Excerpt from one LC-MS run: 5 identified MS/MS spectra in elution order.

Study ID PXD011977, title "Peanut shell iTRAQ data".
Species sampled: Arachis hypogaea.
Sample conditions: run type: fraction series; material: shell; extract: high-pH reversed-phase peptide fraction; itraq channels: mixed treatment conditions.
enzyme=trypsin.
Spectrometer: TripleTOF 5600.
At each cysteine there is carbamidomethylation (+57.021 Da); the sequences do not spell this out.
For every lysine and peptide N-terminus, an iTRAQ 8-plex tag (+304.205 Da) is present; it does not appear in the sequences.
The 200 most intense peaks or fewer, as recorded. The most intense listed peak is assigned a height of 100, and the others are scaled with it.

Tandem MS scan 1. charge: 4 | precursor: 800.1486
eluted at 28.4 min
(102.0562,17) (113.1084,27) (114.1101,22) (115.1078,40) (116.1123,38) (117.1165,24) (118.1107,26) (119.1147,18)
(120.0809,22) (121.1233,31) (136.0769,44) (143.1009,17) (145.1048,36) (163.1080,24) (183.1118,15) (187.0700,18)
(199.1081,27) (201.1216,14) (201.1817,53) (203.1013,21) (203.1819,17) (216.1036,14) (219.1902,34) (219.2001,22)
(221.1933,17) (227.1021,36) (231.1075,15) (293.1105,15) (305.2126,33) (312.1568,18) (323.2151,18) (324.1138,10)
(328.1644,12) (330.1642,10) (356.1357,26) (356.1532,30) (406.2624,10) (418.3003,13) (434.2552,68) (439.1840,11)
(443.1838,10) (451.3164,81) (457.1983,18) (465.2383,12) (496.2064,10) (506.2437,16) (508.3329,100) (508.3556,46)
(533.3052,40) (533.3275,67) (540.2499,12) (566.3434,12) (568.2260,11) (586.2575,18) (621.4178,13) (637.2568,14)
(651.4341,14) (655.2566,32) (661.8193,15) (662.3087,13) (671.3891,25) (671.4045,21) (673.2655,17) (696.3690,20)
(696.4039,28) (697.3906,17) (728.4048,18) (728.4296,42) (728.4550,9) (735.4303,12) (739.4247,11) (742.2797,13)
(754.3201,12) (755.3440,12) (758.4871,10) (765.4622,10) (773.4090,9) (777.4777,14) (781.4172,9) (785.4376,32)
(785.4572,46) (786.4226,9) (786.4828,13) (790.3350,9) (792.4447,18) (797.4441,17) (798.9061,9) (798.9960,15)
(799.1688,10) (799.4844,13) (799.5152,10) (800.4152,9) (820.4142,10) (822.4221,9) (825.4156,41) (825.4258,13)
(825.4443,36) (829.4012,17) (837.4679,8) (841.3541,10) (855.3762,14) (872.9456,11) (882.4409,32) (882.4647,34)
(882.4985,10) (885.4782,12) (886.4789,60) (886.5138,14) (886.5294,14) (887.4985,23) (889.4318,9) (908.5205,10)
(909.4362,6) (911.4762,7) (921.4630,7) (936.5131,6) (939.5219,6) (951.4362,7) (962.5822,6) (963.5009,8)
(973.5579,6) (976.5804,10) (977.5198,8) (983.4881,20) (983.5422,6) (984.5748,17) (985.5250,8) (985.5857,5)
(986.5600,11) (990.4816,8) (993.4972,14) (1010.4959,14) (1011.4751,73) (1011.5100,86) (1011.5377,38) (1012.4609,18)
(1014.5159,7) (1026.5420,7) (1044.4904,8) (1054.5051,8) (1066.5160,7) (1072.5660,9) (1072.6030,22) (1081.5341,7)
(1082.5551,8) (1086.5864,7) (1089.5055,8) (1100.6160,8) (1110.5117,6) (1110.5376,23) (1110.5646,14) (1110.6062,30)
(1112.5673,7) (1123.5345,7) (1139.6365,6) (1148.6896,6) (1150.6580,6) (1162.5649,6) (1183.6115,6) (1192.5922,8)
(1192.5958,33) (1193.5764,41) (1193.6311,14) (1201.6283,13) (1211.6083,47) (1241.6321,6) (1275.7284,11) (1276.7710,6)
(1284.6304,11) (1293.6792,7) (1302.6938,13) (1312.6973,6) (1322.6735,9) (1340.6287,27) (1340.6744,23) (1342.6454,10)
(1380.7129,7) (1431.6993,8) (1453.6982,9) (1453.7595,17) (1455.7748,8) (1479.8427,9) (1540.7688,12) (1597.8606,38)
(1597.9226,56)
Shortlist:
  EVYEGEVTELSPEETESVTGGYGK, 99%
Mass error: -3.4 ppm | Intensity explained: 35% | Bond coverage: 20 of 23
Peak assignments: imm(E) 102.0562 | reporter ion 113.1084 | reporter ion 114.1101 | reporter ion 115.1078 | reporter ion 116.1123 | reporter ion 117.1165 | reporter ion 118.1107 | reporter ion 119.1147 | imm(Y) 136.0769 | tag ion 305.2126 | int. EVT-H2O 312.1568 | int. EVT 330.1642 | a(1) 406.2624 | b(1) 434.2552 | y(1) 451.3164 | y(2) 508.3329 | b(2) 533.3275 | y(3) 671.4045 | int. PEETES 673.2655 | y(4) 728.4296 | y(5) 785.4376 | y(13)-H2O++ 820.4142 | b(4) 825.4258 | y(13)++ 829.4012 | y(14)++ 872.9456 | b(5) 882.4409 | y(6) 886.4789 | b(6)-H2O 993.4972 | b(6) 1011.5100 | y(8) 1072.6030 | b(7) 1110.5646 | y(9)-H2O 1183.6115 | b(8)-H2O 1193.5764 | y(9) 1201.6283 | b(8) 1211.6083 | y(10) 1302.6938 | b(9) 1340.6744 | y(11) 1431.6993 | b(10) 1453.7595 | b(11) 1540.7688

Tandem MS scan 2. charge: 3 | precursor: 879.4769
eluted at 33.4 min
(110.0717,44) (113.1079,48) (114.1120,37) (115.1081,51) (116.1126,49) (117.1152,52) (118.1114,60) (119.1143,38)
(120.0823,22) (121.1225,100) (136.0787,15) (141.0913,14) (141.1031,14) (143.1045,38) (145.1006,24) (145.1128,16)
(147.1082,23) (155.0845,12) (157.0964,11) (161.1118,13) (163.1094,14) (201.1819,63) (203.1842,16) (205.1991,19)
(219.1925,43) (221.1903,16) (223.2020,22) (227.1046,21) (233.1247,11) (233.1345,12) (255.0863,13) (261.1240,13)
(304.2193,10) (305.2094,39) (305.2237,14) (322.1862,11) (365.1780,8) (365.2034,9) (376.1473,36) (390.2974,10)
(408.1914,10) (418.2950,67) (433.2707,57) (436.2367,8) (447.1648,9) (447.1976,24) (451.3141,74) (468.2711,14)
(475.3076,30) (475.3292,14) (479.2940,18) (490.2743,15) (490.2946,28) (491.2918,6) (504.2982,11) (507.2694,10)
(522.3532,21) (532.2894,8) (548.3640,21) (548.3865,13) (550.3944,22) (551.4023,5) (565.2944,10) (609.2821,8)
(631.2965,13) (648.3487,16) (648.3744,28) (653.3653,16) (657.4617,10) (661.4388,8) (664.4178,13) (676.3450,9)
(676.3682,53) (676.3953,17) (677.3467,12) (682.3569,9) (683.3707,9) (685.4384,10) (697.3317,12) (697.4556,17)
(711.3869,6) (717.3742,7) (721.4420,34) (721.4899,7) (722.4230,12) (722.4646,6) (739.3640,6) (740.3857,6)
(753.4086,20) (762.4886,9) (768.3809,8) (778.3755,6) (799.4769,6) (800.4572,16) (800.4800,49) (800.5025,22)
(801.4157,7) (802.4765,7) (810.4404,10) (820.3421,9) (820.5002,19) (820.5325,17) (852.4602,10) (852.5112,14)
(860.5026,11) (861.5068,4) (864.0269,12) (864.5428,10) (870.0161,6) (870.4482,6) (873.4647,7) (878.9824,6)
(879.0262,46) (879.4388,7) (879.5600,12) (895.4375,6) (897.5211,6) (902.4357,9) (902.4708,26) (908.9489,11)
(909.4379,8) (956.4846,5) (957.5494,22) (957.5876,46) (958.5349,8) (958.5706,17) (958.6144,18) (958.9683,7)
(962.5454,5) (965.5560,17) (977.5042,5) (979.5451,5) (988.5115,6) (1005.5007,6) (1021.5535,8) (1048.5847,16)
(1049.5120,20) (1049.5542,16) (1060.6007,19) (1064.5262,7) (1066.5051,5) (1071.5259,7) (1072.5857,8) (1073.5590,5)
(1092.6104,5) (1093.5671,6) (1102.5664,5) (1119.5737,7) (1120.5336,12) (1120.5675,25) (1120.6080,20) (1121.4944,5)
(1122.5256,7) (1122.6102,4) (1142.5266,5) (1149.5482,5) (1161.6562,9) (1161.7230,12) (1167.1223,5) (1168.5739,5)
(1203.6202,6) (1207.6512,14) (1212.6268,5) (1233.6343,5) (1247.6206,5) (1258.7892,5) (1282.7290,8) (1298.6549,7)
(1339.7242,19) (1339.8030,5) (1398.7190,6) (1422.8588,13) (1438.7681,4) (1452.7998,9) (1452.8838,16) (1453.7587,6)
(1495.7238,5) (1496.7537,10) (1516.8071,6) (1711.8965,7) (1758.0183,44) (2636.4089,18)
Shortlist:
  QGWPEFAPYDAIHVGAAAK, 99%
Mass error: +3.0 ppm | Intensity explained: 37% | Bond coverage: 13 of 18
Peak assignments: imm(H) 110.0717 | reporter ion 113.1079 | reporter ion 114.1120 | reporter ion 115.1081 | reporter ion 116.1126 | reporter ion 117.1152 | reporter ion 118.1114 | reporter ion 119.1143 | reporter ion 121.1225 | tag ion 305.2094 | int. AIH 322.1862 | int. PYD 376.1473 | b(1) 433.2707 | y(1) 451.3141 | y(7)++ 479.2940 | b(2) 490.2946 | y(2) 522.3532 | a(3) 648.3744 | y(4) 664.4178 | b(3) 676.3682 | int. PYDAIH 697.3317 | y(5) 721.4420 | y(6) 820.5325 | parent-H2O+++ 873.4647 | b(5) 902.4708 | b(13)++ 908.9489 | y(7) 957.5876 | b(17)-NH3++ 1049.5120 | b(6) 1049.5542 | b(18)++ 1093.5671 | y(18)++ 1102.5664 | b(7) 1120.5675 | b(10) 1495.7238 | parent 2636.4089

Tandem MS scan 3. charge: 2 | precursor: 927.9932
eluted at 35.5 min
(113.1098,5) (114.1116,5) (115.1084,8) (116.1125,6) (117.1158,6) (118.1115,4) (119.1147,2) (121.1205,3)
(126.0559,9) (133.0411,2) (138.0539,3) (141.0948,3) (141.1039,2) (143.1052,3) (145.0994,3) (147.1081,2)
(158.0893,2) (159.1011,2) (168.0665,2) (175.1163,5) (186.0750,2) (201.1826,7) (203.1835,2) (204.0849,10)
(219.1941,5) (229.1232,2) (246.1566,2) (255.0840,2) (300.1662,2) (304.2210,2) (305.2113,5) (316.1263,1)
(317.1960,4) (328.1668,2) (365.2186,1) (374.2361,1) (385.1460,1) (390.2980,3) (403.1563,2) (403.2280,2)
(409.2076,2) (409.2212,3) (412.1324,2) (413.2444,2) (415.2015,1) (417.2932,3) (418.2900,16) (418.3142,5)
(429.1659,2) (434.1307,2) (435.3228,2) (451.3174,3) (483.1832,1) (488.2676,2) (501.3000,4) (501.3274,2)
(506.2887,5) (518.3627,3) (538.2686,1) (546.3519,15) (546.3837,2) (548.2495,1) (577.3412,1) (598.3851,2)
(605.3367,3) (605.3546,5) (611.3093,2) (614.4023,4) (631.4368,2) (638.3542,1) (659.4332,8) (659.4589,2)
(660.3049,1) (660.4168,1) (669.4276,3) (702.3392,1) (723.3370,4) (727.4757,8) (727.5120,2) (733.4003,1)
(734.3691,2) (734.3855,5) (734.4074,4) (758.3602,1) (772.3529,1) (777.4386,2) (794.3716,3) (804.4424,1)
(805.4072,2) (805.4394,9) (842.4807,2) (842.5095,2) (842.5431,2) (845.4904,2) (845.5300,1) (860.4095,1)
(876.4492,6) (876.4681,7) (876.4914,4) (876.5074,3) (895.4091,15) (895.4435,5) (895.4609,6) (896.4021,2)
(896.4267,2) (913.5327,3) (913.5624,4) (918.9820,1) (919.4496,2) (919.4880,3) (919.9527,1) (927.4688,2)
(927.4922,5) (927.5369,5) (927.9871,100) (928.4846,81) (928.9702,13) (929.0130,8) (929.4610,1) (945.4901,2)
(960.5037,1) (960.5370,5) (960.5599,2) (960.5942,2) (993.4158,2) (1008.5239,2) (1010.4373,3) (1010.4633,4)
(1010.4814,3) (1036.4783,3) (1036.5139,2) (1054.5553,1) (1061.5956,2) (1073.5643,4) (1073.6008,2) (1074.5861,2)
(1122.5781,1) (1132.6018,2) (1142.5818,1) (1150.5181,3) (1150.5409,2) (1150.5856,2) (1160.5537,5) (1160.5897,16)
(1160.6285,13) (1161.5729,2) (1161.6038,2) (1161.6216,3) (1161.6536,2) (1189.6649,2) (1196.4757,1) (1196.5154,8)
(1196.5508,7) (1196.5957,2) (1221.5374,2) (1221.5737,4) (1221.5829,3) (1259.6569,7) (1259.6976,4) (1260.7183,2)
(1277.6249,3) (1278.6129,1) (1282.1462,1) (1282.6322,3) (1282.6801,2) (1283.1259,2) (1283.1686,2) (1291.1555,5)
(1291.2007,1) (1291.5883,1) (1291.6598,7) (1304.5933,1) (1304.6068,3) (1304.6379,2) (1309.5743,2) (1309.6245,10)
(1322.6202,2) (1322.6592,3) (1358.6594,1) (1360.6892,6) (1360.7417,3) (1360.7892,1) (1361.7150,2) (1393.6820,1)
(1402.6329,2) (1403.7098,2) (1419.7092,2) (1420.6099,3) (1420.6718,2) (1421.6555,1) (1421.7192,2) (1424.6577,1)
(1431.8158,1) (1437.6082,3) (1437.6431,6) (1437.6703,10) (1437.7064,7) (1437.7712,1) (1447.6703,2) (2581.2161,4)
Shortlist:
  LQIWDTAGQESFR, 99%
Mass error: +7.5 ppm | Intensity explained: 20% | Bond coverage: 11 of 12
Peak assignments: reporter ion 113.1098 | reporter ion 114.1116 | reporter ion 115.1084 | reporter ion 116.1125 | reporter ion 117.1158 | reporter ion 118.1115 | reporter ion 119.1147 | reporter ion 121.1205 | y(1)-NH3 158.0893 | y(1) 175.1163 | tag ion 305.2113 | int. WDT-H2O 385.1460 | a(1) 390.2980 | int. WDT 403.1563 | y(3) 409.2212 | b(1) 418.2900 | a(2) 518.3627 | y(4) 538.2686 | b(2) 546.3519 | a(3) 631.4368 | b(3) 659.4332 | y(6) 723.3370 | y(7) 794.3716 | y(8) 895.4435 | parent-H2O++ 918.9820 | parent-NH3++ 919.4880 | b(5) 960.5370 | y(9)-NH3 993.4158 | y(9) 1010.4633 | b(6) 1061.5956 | b(7) 1132.6018 | a(8) 1161.6536 | b(8) 1189.6649 | y(10) 1196.5154 | y(11)-H2O 1291.5883 | y(11) 1309.6245 | y(12) 1437.6703

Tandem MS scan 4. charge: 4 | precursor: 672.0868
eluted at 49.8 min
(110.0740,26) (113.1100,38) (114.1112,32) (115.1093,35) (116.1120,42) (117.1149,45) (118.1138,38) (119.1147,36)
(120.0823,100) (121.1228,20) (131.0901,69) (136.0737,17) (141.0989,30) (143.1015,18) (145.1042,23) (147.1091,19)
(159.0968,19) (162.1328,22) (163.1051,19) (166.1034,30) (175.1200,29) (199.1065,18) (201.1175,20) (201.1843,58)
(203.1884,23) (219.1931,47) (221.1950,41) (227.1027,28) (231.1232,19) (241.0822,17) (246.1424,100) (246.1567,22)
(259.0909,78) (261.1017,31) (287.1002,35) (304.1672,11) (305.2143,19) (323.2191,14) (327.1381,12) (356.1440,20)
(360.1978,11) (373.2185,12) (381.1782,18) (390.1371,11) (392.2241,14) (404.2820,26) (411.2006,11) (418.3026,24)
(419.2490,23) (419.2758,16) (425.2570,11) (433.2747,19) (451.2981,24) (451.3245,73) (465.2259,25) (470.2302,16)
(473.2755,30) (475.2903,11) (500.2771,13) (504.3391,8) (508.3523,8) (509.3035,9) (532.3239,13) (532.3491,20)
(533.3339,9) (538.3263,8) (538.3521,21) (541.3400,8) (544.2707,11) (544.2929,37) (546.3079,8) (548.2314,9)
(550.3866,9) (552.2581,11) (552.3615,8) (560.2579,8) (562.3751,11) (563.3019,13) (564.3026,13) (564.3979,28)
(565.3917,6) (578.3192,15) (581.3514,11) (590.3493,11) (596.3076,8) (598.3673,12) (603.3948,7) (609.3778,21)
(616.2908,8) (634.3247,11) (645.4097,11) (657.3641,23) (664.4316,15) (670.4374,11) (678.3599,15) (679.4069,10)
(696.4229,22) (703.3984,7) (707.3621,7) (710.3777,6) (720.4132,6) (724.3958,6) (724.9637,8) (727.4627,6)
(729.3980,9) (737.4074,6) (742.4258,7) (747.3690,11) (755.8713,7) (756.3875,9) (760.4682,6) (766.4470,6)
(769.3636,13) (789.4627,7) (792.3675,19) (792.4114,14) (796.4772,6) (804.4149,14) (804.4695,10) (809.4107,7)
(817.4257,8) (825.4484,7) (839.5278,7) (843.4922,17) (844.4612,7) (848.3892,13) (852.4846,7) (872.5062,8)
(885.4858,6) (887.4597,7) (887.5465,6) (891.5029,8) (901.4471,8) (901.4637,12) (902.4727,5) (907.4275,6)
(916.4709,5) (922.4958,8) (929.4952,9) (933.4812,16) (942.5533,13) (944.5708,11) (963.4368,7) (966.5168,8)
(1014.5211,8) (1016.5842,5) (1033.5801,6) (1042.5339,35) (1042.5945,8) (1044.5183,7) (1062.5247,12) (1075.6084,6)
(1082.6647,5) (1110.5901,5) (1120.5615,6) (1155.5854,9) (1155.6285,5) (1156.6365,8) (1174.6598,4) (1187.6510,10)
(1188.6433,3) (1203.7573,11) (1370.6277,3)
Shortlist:
  QMNNHLLPEEIEEFLGNPTR, 99%
Mass error: -13.2 ppm | Intensity explained: 23% | Bond coverage: 12 of 19
Peak assignments: imm(H) 110.0740 | reporter ion 113.1100 | reporter ion 114.1112 | reporter ion 115.1093 | reporter ion 116.1120 | reporter ion 117.1149 | reporter ion 118.1138 | reporter ion 119.1147 | reporter ion 121.1228 | y(1) 175.1200 | tag ion 305.2143 | y(3) 373.2185 | b(1) 433.2747 | b(5)++ 465.2259 | y(4)-NH3 470.2302 | y(5) 544.2929 | b(2)-H2O 546.3079 | b(7)++ 578.3192 | y(6) 657.3641 | b(3) 678.3599 | b(10)-NH3++ 747.3690 | b(4) 792.4114 | y(8)-NH3 916.4709 | y(8) 933.4812 | b(6) 1042.5339 | y(9)-H2O 1044.5183 | y(9) 1062.5247 | b(7) 1155.6285

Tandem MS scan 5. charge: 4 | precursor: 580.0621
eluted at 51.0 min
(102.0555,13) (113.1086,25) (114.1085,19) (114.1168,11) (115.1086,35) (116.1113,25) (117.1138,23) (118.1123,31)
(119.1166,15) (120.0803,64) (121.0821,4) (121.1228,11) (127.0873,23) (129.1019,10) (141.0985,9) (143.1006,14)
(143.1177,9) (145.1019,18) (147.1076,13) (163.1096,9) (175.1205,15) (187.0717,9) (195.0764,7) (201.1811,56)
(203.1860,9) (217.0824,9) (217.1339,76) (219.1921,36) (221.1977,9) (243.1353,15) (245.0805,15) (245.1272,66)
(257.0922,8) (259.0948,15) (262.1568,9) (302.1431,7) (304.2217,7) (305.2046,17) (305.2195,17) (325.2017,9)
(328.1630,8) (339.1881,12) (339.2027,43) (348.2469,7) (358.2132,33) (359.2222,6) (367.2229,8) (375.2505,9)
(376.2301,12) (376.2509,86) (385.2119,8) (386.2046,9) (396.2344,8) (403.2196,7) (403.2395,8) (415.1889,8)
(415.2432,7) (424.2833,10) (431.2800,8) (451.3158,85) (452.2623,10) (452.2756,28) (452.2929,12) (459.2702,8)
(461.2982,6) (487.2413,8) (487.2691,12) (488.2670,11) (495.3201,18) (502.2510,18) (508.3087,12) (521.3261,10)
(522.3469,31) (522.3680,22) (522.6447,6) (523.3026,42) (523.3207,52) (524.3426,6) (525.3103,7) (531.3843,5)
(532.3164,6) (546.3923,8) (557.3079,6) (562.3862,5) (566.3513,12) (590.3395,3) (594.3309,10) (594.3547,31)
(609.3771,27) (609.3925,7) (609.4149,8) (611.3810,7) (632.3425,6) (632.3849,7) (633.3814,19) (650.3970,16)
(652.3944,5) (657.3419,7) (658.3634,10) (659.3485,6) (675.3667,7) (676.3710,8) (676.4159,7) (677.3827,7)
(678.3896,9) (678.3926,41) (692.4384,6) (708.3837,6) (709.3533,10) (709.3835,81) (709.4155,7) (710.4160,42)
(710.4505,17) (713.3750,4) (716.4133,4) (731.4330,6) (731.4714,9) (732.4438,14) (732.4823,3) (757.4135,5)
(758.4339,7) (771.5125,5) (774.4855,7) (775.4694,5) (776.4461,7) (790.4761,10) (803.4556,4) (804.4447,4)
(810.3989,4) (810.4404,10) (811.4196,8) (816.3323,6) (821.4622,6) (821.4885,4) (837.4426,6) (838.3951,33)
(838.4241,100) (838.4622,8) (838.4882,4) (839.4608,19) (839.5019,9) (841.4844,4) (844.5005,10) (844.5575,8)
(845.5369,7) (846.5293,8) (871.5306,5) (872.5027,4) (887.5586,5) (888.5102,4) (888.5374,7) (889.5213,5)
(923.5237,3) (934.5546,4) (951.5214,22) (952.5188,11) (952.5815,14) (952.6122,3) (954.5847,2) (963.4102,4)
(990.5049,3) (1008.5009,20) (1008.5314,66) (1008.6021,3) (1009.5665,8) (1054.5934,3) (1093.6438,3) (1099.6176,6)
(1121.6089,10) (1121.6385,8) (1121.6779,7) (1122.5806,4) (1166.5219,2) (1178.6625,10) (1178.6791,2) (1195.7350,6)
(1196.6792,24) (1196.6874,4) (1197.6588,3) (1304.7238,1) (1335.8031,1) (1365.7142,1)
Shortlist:
  AFADELGIPFLETSAK, 99%
Mass error: -27.3 ppm | Intensity explained: 37% | Bond coverage: 14 of 15
Peak assignments: imm(E) 102.0555 | reporter ion 113.1086 | reporter ion 114.1085 | reporter ion 114.1168 | reporter ion 115.1086 | reporter ion 116.1113 | reporter ion 117.1138 | reporter ion 118.1123 | reporter ion 119.1166 | reporter ion 121.1228 | int. IPF 358.2132 | b(1) 376.2509 | y(1) 451.3158 | a(2) 495.3201 | y(2) 522.3469 | b(2) 523.3207 | a(3) 566.3513 | y(8)-NH3++ 590.3395 | b(3) 594.3547 | y(3) 609.3771 | b(4) 709.3835 | y(11)-H2O++ 731.4330 | y(5)-H2O 821.4622 | b(5) 838.4241 | y(5) 839.4608 | y(6)-H2O 934.5546 | b(6) 951.5214 | b(6) M+1 952.5188 | b(7)-H2O 990.5049 | b(7) 1008.5314 | y(7) 1099.6176 | b(8) 1121.6089 | y(8)-H2O 1178.6625 | y(8) 1196.6792 | b(10) 1365.7142